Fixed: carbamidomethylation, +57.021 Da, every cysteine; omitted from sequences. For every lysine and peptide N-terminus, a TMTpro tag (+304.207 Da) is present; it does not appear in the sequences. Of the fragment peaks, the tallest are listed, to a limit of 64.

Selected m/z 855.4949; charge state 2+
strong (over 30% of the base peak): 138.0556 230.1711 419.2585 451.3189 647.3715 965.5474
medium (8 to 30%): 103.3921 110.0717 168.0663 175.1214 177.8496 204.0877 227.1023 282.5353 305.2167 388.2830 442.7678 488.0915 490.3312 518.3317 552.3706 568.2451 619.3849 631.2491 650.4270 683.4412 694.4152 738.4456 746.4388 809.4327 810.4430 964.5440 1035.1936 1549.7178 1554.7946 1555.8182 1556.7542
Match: NVEVPEWTK (firm, 99%)
Chemical formula: C66[13C]14H126N14[15N]4O22
Theoretical neutral mass: 1708.9645 Da
Mass error: +6.3 ppm
Bonds covered: 7 of 8
Protein: AP-3 complex subunit beta-2 (Ap3b2, Q9JME5)
Species: Mus musculus
Peak identities:
| m/z | ion |
|---|---|
| 451.3189 | y(1) +K |
| 552.3706 | y(2) +T |
| 738.4456 | y(3) +W |
| 964.5440 | y(5) +PE |
| 419.2585 | b(1) +N |
| 518.3317 | b(2) +V |
| 647.3715 | b(3) +E |
| 746.4388 | b(4) +V |
| 490.3312 | a(2) |
| 619.3849 | a(3) |
| 227.1023 | internal PE |
| 305.2167 | whole tag |

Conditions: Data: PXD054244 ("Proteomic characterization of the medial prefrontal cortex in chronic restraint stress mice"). Taxon: Mus musculus. Recorded for this sample: material: medial prefrontal cortex. The sample was digested using trypsin. Acquisition was done on Orbitrap Fusion Lumos.